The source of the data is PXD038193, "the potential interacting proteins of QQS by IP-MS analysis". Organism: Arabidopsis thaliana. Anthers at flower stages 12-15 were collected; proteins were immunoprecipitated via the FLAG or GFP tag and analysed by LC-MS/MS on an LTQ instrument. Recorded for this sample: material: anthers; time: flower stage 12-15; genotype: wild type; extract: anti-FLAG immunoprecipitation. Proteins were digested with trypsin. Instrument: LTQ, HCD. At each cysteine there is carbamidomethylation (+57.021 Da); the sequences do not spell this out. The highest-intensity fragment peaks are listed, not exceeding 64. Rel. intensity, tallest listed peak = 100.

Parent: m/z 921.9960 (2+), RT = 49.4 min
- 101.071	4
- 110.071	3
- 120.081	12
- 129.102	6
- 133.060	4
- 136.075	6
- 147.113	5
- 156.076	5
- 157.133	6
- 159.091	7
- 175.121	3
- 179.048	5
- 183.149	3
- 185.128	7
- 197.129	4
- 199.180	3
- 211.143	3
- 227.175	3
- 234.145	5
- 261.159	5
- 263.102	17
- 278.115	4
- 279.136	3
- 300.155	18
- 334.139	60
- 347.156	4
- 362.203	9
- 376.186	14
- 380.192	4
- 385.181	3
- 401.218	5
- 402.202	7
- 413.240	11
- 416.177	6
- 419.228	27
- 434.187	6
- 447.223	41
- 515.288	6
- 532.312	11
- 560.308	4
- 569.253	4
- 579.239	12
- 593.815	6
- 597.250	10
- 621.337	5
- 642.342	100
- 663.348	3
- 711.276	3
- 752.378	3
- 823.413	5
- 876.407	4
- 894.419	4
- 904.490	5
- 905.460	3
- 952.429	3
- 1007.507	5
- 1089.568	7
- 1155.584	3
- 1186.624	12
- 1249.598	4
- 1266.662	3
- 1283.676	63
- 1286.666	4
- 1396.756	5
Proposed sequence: FDAILPPGQGAIMAVGASK, 99%
Mods: none | Theoretical neutral mass: 1841.9710 Da | Precursor error: +3.5 ppm | Share of listed intensity explained: 72% | Bonds covered: 12 of 18 | Measured neutral mass: 1841.977 Da
Peak labels: y14(2+) 642.342 | y14 1283.676 | b3 334.139 | b4 447.223 | a4 419.228 | int DAI 300.155 | b2 263.102 | immonium F 120.081 | y13 1186.624 | y6 532.312 | int DAIL 413.240 | y4 362.203 | int AI 185.128 | y12 1089.568 | int AI-28 157.133 | y1-18 129.102 | y13(2+) 593.815 | y2 234.145 | y10 904.490 | y15 1396.756 | y1 147.113 | int PPGQ 380.192 | b5 560.308 | immonium Q 101.071 | int IL 227.175 | y7 663.348 | int IL-28 199.180 | int LP 211.143 | int LP-28 183.149